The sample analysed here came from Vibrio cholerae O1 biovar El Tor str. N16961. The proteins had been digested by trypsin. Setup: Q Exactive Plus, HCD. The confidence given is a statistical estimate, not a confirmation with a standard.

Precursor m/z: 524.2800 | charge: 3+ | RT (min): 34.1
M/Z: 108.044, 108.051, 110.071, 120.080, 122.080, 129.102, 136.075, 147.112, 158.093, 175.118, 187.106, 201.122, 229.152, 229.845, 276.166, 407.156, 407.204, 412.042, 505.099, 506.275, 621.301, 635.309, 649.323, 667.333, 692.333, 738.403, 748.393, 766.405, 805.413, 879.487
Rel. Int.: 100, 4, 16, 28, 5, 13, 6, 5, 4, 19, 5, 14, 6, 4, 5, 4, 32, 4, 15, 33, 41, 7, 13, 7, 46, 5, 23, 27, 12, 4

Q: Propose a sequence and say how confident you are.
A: IDIHSTVIADVMTR
How sure: 99%

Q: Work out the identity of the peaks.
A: y6 = 692.333, y5 = 621.301, y4 = 506.275, y3 = 407.204, b7 = 766.405, b7-18 = 748.393, y1 = 175.118, Imm-H = 110.071, a2 = 201.122, b6-18 = 649.323, y7 = 805.413, b6 = 667.333, y2 = 276.166, b8 = 879.487, y1-17 = 158.093

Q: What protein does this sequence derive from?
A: Arabinose 5-phosphate isomerase (VC_2523, Q9KP53), residues 264 to 277.